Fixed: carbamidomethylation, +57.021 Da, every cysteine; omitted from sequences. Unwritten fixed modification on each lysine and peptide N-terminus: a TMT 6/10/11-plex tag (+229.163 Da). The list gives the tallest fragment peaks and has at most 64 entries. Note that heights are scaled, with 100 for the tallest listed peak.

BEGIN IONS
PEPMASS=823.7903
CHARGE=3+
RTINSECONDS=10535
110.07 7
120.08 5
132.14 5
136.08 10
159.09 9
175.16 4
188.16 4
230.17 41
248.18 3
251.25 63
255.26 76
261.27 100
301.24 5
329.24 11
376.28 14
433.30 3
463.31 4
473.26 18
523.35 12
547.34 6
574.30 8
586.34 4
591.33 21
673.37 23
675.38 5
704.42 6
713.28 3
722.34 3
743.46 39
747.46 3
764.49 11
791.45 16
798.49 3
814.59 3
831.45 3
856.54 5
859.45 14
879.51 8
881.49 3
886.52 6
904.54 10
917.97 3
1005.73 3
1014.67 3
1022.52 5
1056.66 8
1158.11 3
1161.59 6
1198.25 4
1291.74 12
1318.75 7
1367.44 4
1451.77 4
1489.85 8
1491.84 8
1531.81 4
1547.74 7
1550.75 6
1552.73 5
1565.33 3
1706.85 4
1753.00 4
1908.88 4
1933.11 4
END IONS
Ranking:
  GADTVWYRPTTLDQLFK (firm)
Modifications: only the fixed ones | Share of listed intensity explained: 28% | Cleavages seen: 10 of 16 | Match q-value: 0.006 | Protein match: Xanthine dehydrogenase/oxidase (MGAL_10B071806, A0A8B6E8Z4) | Position in protein: 261-277 | Residues the ladder does not order: G1-D3, P9-L12, Q14-L15
Marked peaks:
| m/z | ion |
|---|---|
| 120.08 | imm F |
| 136.08 | imm Y |
| 159.09 | imm W |
| 230.17 | tag ion |
| 376.28 | y1+ |
| 473.26 | b3+ |
| 523.35 | y2+ |
| 574.30 | b4+ |
| 673.37 | b5+ |
| 747.46 | y4-NH3+ |
| 764.49 | y4+ |
| 831.45 | a6+ |
| 859.45 | b6+ |
| 879.51 | y5+ |
| 1022.52 | b7+ |
| 1161.59 | b8-NH3+ |
| 1291.74 | y9+ |

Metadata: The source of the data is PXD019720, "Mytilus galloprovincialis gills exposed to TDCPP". Sample origin: Mytilus galloprovincialis. Recorded for this sample: run type: fraction series; material: gills; mixed conditions: control, solvent control (acetone) and TDCPP 10 µg/L at 7 and 28 days; extract: high pH reversed-phase peptide fraction; fraction: fraction 7. Digest: trypsin. Acquired on LTQ Orbitrap Elite.